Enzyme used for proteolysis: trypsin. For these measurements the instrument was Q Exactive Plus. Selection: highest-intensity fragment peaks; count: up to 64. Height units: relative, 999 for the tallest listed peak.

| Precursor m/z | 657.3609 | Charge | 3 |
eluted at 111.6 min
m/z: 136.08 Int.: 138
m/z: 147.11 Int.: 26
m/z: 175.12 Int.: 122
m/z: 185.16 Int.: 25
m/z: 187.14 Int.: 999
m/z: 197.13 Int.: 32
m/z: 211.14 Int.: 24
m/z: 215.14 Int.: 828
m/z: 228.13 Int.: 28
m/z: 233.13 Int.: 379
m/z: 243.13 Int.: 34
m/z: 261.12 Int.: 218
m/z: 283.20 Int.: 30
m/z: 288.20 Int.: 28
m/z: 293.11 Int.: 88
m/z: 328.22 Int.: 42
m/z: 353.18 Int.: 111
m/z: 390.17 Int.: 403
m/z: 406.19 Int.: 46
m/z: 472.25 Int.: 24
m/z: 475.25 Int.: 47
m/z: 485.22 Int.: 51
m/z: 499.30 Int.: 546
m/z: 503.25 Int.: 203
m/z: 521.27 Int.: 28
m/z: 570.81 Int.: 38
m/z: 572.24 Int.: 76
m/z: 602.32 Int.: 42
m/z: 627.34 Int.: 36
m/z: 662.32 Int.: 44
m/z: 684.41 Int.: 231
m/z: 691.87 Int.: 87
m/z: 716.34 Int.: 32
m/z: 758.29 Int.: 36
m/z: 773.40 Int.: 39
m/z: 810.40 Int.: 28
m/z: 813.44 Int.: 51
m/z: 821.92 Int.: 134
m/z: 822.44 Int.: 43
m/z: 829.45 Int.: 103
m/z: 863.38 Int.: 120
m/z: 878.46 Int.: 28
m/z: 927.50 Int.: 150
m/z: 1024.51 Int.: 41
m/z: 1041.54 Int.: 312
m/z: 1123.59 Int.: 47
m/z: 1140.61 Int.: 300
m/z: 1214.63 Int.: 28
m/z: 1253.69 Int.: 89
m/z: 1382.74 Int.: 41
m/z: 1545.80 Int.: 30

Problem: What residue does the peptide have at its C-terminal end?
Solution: The residue is arginine (R).

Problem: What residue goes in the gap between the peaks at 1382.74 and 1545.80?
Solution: Gap 163.06: tyrosine (Y), residue mass 163.06.

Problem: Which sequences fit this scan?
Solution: TLLPYEIVNNEGKPNIR
Estimated confidence: confident

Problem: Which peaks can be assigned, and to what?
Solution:
y1 +R: 175.12
y2 +I: 288.20
y4 +PN: 499.30
y6 +GK: 684.41
y8 +NE: 927.50
y9 +N: 1041.54
y9²⁺: 521.27
y10 +V: 1140.61
y10²⁺: 570.81
y11 +I: 1253.69
y12 +E: 1382.74
y12²⁺: 691.87
y13 +Y: 1545.80
y13²⁺: 773.40
y14²⁺ +P: 821.92
b2 +TL: 215.14
b3 +L: 328.22
y9-NH3: 1024.51
y10-NH3: 1123.59
b2-H2O: 197.13
a2: 187.14
int. LP: 211.14
int. NI: 228.13
int. PY-CO: 233.13
int. EI: 243.13
int. PY: 261.12
int. YE: 293.11
int. PYE: 390.17
int. YEI: 406.19
int. LPYE: 503.25
int. PYEIV: 602.32
imm(Y): 136.08

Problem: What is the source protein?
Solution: Endoplasmic reticulum chaperone BIP (BIP, A0A509AJG0), residues 112 to 128.

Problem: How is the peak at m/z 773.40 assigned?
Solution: Peak m/z 773.40 -> y13²⁺: the last 13 residues (YEIVNNEGKPNIR), charge 2+.

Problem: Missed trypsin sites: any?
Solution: None.

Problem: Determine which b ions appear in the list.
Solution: b2 and b3.